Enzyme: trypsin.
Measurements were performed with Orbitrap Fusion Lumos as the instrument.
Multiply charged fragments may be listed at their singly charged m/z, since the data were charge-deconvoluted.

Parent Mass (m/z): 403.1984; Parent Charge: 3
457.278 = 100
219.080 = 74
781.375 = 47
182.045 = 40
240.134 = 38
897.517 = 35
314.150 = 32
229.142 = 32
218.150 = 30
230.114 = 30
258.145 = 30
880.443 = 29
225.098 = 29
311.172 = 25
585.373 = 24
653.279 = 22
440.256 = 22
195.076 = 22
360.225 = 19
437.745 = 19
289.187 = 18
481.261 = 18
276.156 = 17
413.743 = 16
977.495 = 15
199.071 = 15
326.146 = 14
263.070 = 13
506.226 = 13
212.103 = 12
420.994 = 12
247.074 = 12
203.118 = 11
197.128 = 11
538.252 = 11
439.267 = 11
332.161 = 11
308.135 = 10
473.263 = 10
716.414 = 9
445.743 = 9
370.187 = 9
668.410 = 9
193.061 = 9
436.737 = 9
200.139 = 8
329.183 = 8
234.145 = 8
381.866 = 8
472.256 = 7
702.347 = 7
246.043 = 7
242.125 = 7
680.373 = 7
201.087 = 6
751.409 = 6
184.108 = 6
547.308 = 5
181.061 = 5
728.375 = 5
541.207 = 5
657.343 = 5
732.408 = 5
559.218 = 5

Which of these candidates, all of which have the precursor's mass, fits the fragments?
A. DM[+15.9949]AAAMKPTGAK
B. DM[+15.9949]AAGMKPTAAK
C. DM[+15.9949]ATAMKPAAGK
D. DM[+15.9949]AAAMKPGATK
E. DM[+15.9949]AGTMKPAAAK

Best fit: E
How many b and y ions does each candidate match? 5 for A, 5 for B, 3 for C, 4 for D and 10 for E.

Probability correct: 90%
Other candidates: DMAGTM[+15.9949]KPAAAK, probability 10%
Assignments (first sequence): 218.150 -> y2 | 289.187 -> y3 | 360.225 -> y4 | 457.278 -> y5 | 229.142 -> y5++ | 585.373 -> y6 | 716.414 -> y7 | 437.745 -> y9++ | 473.263 -> y10++ | 263.070 -> b2 | 200.139 -> y2-H2O | 199.071 -> b2-CH4SO | 559.218 -> b6-CH4SO | 381.866 -> prec-CH4SO+++ | 212.103 -> internal AGT-H2O | 230.114 -> internal AGT | 240.134 -> internal PAA | 311.172 -> internal PAAA